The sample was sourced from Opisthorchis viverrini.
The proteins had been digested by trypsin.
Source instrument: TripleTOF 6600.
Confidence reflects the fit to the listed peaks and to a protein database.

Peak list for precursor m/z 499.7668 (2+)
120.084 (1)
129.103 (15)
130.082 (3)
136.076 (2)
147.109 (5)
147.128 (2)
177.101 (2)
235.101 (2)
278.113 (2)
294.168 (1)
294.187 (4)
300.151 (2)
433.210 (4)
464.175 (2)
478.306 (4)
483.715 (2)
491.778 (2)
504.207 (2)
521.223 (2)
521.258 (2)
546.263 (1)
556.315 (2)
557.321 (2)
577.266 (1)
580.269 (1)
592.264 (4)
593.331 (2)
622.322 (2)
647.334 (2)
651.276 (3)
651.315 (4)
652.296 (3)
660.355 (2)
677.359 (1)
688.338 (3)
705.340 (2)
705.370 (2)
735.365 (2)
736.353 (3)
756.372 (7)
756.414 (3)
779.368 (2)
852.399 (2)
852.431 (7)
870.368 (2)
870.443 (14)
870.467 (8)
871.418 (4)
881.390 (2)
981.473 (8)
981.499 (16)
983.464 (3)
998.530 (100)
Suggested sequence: KNYDALFK [high, 99%]
Elemental formula: C47H71N11O13; Monoisotopic mass: 997.5233 Da; Bond coverage: 7 of 7; Observed mass: 997.519 Da; Stretches of unproven order: none
Identified fragments: {"y1-H2O": 129.10, "y1-NH3": 130.08, "immonium Y": 136.08, "y1": 147.11, "y2": 294.19, "internal-DAL": 300.15, "internal-NYDA": 464.18, "y4": 478.31, "b4-NH3": 504.21, "b4": 521.22, "b5": 592.26, "y5": 593.33, "a6": 677.36, "b6-NH3": 688.34, "b6": 705.37, "y6": 756.37, "b7": 852.43, "y7": 870.44, "p": 998.53}